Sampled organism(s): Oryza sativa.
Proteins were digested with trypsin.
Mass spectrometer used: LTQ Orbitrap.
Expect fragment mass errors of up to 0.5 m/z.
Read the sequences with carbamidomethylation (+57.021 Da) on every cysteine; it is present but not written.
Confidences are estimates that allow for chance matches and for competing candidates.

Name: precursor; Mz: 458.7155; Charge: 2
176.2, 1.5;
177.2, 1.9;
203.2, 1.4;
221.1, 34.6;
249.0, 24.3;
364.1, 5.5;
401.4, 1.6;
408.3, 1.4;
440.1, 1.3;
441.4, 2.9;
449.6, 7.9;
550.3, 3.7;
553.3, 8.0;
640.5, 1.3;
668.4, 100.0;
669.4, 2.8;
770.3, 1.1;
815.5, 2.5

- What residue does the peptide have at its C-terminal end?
  The residue is lysine (K).

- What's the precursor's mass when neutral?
  Neutral mass: 915.416 Da; formula: (m/z − 1.00728) × 2.

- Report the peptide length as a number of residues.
  Residues: 7.

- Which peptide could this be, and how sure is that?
  TFDVCFK (confidence 98%)

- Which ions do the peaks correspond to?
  {"668.4": "y5", "221.1": "a2", "249.0": "b2", "553.3": "y4", "449.6": "precursor-H2O++", "364.1": "b3", "669.4": "y5 isotope", "815.5": "y6", "770.3": "b6"}